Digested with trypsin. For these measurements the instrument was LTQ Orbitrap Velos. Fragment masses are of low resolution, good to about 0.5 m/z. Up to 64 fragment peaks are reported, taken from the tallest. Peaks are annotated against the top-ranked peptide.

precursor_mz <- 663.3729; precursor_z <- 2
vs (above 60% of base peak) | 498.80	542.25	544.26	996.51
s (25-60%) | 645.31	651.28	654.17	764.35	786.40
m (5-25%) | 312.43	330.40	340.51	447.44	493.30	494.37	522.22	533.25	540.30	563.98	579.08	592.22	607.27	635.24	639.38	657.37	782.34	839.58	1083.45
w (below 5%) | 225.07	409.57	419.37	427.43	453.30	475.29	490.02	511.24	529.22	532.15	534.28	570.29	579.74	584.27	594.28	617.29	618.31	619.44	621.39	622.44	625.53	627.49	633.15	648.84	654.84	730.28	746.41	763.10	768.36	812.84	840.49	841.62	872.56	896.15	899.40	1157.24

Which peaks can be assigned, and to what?
498.80 is y10 2+; 544.26 is y6; 542.25 is y11 2+; 996.51 is y10; 786.40 is y8; 651.28 is b6-H2O; 764.35 is b7-H2O; 654.17 is precursor-H2O 2+; 533.25 is y11-H2O 2+; 1083.45 is y11; 522.22 is b5-H2O; 657.37 is y7; 782.34 is b7; 639.38 is y7-H2O; 540.30 is b5; 899.40 is y9; 225.07 is b2-H2O; 768.36 is y8-H2O

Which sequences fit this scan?
ELSPIEIPSGGVK [probable]

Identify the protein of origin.
Ig-like domain-containing protein (BEMITA_LOCUS3583, A0A9P0EYA0), residues 996 to 1008.